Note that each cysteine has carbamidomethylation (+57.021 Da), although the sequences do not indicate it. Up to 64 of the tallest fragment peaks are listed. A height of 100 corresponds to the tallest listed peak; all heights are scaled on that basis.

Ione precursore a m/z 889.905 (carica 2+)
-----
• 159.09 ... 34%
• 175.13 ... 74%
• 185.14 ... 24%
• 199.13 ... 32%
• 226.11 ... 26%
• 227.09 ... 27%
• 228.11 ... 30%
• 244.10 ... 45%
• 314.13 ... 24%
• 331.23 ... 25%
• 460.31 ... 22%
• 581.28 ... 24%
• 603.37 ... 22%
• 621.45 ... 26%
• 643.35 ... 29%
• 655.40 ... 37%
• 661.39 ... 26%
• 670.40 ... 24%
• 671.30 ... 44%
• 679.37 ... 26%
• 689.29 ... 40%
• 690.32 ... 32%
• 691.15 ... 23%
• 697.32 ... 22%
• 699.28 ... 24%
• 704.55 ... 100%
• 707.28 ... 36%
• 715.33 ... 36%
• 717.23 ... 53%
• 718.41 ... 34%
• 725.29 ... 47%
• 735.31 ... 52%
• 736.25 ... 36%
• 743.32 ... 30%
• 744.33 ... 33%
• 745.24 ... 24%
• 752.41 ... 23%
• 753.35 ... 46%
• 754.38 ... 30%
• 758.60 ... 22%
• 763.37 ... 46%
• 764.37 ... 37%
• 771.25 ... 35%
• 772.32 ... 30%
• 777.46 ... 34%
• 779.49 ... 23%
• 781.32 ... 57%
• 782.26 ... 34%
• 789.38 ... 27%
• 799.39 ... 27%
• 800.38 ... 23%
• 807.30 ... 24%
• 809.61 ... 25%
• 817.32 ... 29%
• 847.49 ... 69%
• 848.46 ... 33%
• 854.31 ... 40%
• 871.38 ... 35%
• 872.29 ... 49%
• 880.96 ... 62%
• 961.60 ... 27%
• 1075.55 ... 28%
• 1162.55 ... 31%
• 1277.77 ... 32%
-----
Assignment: GMSPEDSNNPESLFVR (prob. 0.99)
Modified residues: none
Elemental formula: C74H115N21O28S
Theoretical neutral mass: 1777.7941 Da
Explained intensity: 19%
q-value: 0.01
From protein: Uncharacterized protein (Tb07.28B13.90, Q57WI9)
Residues whose order the peaks leave open: G1-S3, P4-E5, P10-E11, S12-V15
Ions assigned:
-----
• 159.09 ... 34% [none]
• 175.13 ... 74% [y1]
• 185.14 ... 24% [none]
• 199.13 ... 32% [none]
• 226.11 ... 26% [none]
• 227.09 ... 27% [none]
• 228.11 ... 30% [none]
• 244.10 ... 45% [none]
• 314.13 ... 24% [none]
• 331.23 ... 25% [none]
• 460.31 ... 22% [none]
• 581.28 ... 24% [none]
• 603.37 ... 22% [y5-H2O]
• 621.45 ... 26% [y5]
• 643.35 ... 29% [none]
• 655.40 ... 37% [none]
• 661.39 ... 26% [none]
• 670.40 ... 24% [none]
• 671.30 ... 44% [none]
• 679.37 ... 26% [none]
• 689.29 ... 40% [none]
• 690.32 ... 32% [none]
• 691.15 ... 23% [none]
• 697.32 ... 22% [none]
• 699.28 ... 24% [none]
• 704.55 ... 100% [none]
• 707.28 ... 36% [none]
• 715.33 ... 36% [none]
• 717.23 ... 53% [none]
• 718.41 ... 34% [none]
• 725.29 ... 47% [none]
• 735.31 ... 52% [none]
• 736.25 ... 36% [none]
• 743.32 ... 30% [none]
• 744.33 ... 33% [none]
• 745.24 ... 24% [none]
• 752.41 ... 23% [y13(2+)]
• 753.35 ... 46% [none]
• 754.38 ... 30% [none]
• 758.60 ... 22% [none]
• 763.37 ... 46% [none]
• 764.37 ... 37% [none]
• 771.25 ... 35% [none]
• 772.32 ... 30% [none]
• 777.46 ... 34% [none]
• 779.49 ... 23% [none]
• 781.32 ... 57% [none]
• 782.26 ... 34% [none]
• 789.38 ... 27% [none]
• 799.39 ... 27% [none]
• 800.38 ... 23% [none]
• 807.30 ... 24% [none]
• 809.61 ... 25% [none]
• 817.32 ... 29% [none]
• 847.49 ... 69% [y7]
• 848.46 ... 33% [y7 13C]
• 854.31 ... 40% [none]
• 871.38 ... 35% [none]
• 872.29 ... 49% [none]
• 880.96 ... 62% [precursor-H2O(2+)]
• 961.60 ... 27% [y8]
• 1075.55 ... 28% [y9]
• 1162.55 ... 31% [y10]
• 1277.77 ... 32% [y11]
-----

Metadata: The sample analysed here came from Trypanosoma brucei. Sample conditions: strain: procyclic form 29-13; material: mitochondrial extract; extract: streptavidin pulldown of biotinylated proteins; genotype: RESC8-TurboID, RESC14 RNAi. The digesting enzyme was trypsin. The peptide ions were fragmented by HCD; the mass spectrometer was Orbitrap Fusion Lumos. Fragment tolerance: 0.5 m/z.